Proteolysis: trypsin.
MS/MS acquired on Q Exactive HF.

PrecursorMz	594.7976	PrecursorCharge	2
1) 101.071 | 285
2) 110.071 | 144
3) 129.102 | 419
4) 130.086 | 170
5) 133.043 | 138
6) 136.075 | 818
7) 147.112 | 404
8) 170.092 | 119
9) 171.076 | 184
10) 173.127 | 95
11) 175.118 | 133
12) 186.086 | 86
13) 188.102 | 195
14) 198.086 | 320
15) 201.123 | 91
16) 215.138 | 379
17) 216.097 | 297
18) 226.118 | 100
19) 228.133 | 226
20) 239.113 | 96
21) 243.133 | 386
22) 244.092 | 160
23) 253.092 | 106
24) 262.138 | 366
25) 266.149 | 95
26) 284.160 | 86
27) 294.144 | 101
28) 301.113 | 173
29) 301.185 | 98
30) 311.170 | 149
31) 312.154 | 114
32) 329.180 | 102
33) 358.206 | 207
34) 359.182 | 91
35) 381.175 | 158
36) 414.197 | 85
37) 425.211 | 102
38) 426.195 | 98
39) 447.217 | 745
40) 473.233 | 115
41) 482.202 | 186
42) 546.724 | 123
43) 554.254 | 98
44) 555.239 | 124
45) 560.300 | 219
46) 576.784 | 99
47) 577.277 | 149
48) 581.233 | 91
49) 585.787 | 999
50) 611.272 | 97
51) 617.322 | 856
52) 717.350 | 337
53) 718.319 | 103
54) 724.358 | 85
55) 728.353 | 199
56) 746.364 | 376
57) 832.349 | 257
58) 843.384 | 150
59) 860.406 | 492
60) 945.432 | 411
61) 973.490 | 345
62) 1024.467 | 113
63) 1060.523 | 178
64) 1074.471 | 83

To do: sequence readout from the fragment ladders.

The neutral mass calculated from the precursor m/z 594.7976 and charge 2+ is 1187.581 Da.

With water plus a proton (19.018) as the starting point, the y ladder from the C-terminus reads:
y1 147.112: +128.094 = K
y2 262.138: +115.026 = D
y4 447.217: +185.079 = a gap, perhaps A + N, or G + Q
y5 560.300: +113.083 = L/I
y6 617.322: +57.022 = G
y7 746.364: +129.042 = E
y8 860.406: +114.042 = N
y9 973.490: +113.084 = L/I
y10 1060.523: +87.033 = S
Difference between MH+ and the last y ion: 128.06 = Q

Series: b; read from: N-terminus; start: a proton (1.007):
b2 216.097: +215.090 = a gap, perhaps N + T, or Q + S
b3 329.180: +113.083 = L/I

That gives QSLNEGL<gap 185.079>DK; these steps do not settle the rest. I and L are not distinguished.

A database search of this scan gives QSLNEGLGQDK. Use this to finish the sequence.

Gap 185.079 -> GQ (185.080)
The whole peptide comes to 1187.578 Da, against 1187.581 measured.

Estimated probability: 99%
Annotation: 101.071 -> a1, 129.102 -> y1-H2O, 130.086 -> y1-NH3, 147.112 -> y1, 173.127 -> internal SL-CO, 186.086 -> internal GQ, 188.102 -> a2, 198.086 -> b2-H2O, 201.123 -> internal SL, 216.097 -> b2, 228.133 -> internal LN, 244.092 -> internal NE, 262.138 -> y2, 301.113 -> internal NEG, 301.185 -> a3, 311.170 -> b3-H2O, 312.154 -> b3-NH3, 329.180 -> b3, 414.197 -> internal LNEG, 425.211 -> b4-H2O, 426.195 -> b4-NH3, 447.217 -> y4, 554.254 -> b5-H2O, 555.239 -> b5-NH3, 560.300 -> y5, 585.787 -> p-H2O^2+, 611.272 -> b6-H2O, 617.322 -> y6, 724.358 -> b7-H2O, 728.353 -> y7-H2O, 746.364 -> y7, 843.384 -> y8-NH3, 860.406 -> y8, 973.490 -> y9, 1024.467 -> b10-H2O, 1060.523 -> y10